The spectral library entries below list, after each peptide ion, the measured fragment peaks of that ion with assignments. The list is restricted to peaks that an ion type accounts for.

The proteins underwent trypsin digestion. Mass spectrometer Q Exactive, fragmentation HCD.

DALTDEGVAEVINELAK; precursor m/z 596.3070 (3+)
102.05	58	imm E
129.10	53	y1-H2O
130.09	33	y1-NH3
147.11	54	y1
159.08	100	a2
187.07	91	b2
200.14	16	y2-H2O
201.12	19	y2-NH3
218.15	35	y2
228.13	34	internal-GVA
300.15	39	b3
302.09	24	internal-DEG
327.20	8	internal-VIN
331.23	26	y3
339.17	12	internal-INE-H2O
346.12	13	internal-TDE
357.17	68	internal-INE
401.20	13	b4
403.14	16	internal-TDEG
428.21	11	internal-NELA
442.26	11	y4-H2O
456.24	15	internal-EVIN
460.27	15	y4
470.26	9	internal-INEL
516.22	10	b5
557.29	13	y5-NH3
574.32	81	y5
684.28	17	b7-H2O
687.40	95	y6
702.28	19	b7
783.34	13	b8-H2O
786.47	49	y7
801.35	13	b8
915.51	28	y8
986.55	43	y9
Probability: 0.99